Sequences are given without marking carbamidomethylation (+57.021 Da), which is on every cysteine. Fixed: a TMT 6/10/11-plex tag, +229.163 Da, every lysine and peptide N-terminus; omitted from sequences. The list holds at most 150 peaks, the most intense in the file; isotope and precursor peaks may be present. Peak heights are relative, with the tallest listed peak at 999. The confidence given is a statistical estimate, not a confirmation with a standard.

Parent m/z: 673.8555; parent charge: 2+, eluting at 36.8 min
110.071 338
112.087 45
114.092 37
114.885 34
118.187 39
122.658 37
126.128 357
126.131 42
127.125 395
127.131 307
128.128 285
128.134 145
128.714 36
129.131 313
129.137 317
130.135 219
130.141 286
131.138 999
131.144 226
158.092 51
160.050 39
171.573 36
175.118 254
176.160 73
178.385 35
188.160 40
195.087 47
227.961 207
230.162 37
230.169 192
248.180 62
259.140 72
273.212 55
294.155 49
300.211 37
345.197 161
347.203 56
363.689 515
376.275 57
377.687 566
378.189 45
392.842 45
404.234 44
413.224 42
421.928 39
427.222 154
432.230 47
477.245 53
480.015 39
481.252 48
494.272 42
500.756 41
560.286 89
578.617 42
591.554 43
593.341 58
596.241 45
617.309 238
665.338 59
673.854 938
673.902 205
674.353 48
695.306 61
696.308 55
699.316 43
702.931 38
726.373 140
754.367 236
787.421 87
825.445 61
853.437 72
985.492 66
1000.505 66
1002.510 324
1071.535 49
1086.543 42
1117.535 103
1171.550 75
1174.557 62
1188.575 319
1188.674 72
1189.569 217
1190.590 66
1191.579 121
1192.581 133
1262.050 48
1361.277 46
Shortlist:
* DSQGHVFATR (0.99)
Mods: only the fixed ones
Molecular formula: C55[13C]4H92N17[15N]O18
Matched intensity: 72%
Bonds covered: 9 of 9
From protein: Small ribosomal subunit protein eS4 (RpS4, P41042)
Location: 212-221
Precursor neutral mass: 1345.696 Da
Order not fixed by the main ion series: none
Assigned peaks:
110.071: immonium H
112.087: immonium R-NH3
126.128: reporter
126.131: reporter
127.125: reporter
127.131: reporter
128.128: reporter
128.134: reporter
129.131: reporter
129.137: reporter
130.135: reporter
130.141: reporter
131.138: reporter
131.144: reporter
158.092: y1-NH3
175.118: y1
195.087: internal GH
230.169: whole tag
259.140: y2-NH3
294.155: internal GHV
345.197: b1
347.203: y3
377.687: b5^2
378.189: b5^2 iso1
404.234: a2
427.222: b6^2
432.230: b2
477.245: y4-NH3
494.272: y4
500.756: b7^2
560.286: b3
593.341: y5
617.309: b4
665.338: precursor-NH3^2
673.854: precursor^2
674.353: precursor^2 iso1
726.373: a5
754.367: b5
787.421: y7
825.445: a6
853.437: b6
985.492: y9-NH3
1000.505: b7
1002.510: y9
1071.535: b8

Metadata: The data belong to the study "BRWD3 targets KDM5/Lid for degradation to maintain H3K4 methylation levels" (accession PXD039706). The sample under study is from Drosophila melanogaster. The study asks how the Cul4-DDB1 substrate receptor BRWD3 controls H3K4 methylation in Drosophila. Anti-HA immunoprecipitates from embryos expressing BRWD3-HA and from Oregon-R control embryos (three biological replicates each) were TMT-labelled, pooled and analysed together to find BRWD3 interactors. Sample conditions: material: embryos; time: 18-24 h after egg laying; extract: anti-HA immunoprecipitation; mixed conditions: BRWD3-HA IP and Oregon-R control IP, 3 replicates each. The sample was digested using trypsin. Acquired on Orbitrap Fusion with HCD.